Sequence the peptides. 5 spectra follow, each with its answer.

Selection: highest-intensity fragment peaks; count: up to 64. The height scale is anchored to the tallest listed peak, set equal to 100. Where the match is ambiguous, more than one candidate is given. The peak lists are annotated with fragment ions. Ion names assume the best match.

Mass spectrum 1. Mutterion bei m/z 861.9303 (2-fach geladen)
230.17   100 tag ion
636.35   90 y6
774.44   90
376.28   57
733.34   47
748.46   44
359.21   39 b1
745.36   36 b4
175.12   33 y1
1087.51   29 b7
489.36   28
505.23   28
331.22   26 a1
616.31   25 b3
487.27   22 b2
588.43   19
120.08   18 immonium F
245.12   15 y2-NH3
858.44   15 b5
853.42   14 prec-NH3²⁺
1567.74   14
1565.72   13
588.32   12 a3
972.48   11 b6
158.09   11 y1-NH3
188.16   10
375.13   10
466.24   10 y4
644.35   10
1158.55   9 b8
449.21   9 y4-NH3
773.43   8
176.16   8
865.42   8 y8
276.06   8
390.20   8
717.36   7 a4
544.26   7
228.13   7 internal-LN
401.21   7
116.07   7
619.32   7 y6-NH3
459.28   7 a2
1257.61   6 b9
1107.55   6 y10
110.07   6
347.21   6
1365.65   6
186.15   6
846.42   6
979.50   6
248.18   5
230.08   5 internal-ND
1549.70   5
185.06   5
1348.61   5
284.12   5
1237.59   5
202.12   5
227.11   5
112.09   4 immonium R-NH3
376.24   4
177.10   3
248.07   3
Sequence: [TMT6plex]-EQEELNDAVGFSR, 99%
Mods: a TMT 6/10/11-plex tag on the N-terminus
Elemental formula: C70[13C]4H116N19[15N]O27
Source protein: Poly(A)-specific ribonuclease PARN (Parn, Q8VDG3)
Protein positions: 253-265
Taxon: Mus musculus

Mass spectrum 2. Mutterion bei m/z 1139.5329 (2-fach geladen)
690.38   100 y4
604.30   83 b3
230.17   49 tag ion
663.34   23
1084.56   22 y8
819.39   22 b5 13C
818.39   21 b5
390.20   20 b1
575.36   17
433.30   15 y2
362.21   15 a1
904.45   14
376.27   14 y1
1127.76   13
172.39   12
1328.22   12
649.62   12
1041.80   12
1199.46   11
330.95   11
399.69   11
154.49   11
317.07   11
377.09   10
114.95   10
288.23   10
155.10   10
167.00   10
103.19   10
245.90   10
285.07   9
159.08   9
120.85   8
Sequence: [TMT6plex]-C[Carbamidomethyl]VDVDEC[Carbamidomethyl]SPPAEPC[Carbamidomethyl]GK[TMT6plex], 90%
Mods: a TMT 6/10/11-plex tag on the N-terminus, carbamidomethylation on C1, carbamidomethylation on C7, carbamidomethylation on C14 and a TMT 6/10/11-plex tag on K16
Elemental formula: C88[13C]8H154N22[15N]2O33S3
Source protein: Fibulin-1 (Fbln1, Q08879)
Protein positions: 356-371
Taxon: Mus musculus

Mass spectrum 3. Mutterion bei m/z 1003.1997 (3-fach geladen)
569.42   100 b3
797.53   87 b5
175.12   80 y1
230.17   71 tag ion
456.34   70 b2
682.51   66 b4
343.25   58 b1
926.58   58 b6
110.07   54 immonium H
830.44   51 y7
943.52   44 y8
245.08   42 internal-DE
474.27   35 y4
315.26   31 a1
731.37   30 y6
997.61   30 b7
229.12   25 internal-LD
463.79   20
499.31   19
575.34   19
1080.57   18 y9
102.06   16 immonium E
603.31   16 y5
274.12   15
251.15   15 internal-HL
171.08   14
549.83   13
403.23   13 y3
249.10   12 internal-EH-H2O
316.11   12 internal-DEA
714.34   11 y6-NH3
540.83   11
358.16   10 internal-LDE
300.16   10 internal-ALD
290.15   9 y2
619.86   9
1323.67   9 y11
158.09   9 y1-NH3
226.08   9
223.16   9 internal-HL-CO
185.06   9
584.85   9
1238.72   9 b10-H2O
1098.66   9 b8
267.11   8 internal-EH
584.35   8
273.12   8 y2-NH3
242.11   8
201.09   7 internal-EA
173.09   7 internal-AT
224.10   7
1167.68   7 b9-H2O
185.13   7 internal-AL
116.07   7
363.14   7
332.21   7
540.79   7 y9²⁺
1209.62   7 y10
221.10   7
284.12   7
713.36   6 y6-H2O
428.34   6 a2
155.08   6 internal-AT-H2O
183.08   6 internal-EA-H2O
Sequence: [TMT6plex]-ILLLDEATSALDAENEHLVQEALDR, 99%
Mods: a TMT 6/10/11-plex tag on the N-terminus
Elemental formula: C127[13C]4H216N33[15N]O46
Source protein: ATP-binding cassette sub-family B member 10, mitochondrial (Abcb10, Q9JI39)
Protein positions: 619-643
Taxon: Mus musculus

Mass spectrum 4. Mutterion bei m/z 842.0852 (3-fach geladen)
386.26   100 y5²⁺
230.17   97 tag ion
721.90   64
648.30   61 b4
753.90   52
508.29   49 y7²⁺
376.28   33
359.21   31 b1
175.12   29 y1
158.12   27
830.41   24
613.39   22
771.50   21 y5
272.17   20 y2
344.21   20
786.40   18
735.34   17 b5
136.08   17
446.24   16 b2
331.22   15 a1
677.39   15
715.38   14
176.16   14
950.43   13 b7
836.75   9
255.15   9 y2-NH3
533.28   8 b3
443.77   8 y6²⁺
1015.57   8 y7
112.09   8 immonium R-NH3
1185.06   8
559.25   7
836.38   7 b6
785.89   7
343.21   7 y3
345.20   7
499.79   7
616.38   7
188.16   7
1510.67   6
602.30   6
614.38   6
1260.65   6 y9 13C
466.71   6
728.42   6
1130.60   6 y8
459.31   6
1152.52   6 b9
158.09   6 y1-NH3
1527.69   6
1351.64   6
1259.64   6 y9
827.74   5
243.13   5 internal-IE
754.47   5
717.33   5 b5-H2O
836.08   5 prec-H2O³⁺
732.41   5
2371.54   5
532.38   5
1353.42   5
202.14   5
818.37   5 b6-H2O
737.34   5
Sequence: [TMT6plex]-ESSDSTNTTIEDEDAK[TMT6plex]APR, 99%
Mods: a TMT 6/10/11-plex tag on the N-terminus and a TMT 6/10/11-plex tag on K16
Elemental formula: C97[13C]8H172N26[15N]2O43
Source protein: calcium/calmodulin-dependent protein kinase (Camk2b, Q5SVJ0)
Protein positions: 393-411
Taxon: Mus musculus

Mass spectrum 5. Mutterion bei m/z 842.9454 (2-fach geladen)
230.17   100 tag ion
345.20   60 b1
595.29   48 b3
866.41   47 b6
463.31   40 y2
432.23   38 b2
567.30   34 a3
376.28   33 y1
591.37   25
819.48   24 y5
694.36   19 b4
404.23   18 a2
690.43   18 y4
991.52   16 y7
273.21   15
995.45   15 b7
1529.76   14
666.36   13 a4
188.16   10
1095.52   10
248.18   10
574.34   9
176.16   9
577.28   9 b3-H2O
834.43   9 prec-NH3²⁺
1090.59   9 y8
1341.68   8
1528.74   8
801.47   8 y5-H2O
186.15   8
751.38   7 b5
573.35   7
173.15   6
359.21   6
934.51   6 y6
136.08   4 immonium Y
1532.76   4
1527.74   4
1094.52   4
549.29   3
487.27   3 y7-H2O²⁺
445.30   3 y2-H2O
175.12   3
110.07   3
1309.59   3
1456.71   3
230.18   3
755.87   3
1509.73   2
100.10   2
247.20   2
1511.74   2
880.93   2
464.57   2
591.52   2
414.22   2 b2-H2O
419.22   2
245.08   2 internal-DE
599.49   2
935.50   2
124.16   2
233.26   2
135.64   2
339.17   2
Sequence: [TMT6plex]-DSYVGDEARSK[TMT6plex], 90%
Mods: a TMT 6/10/11-plex tag on the N-terminus and a TMT 6/10/11-plex tag on K11
Elemental formula: C66[13C]8H119N17[15N]2O25
Source protein: Actin, cytoplasmic 1 (Actb, Q3UGS0)
Protein positions: 51-61
Taxon: Mus musculus

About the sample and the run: organism=Mus musculus. The digestion used trypsin. Recorded with HCD fragmentation (instrument: Q Exactive).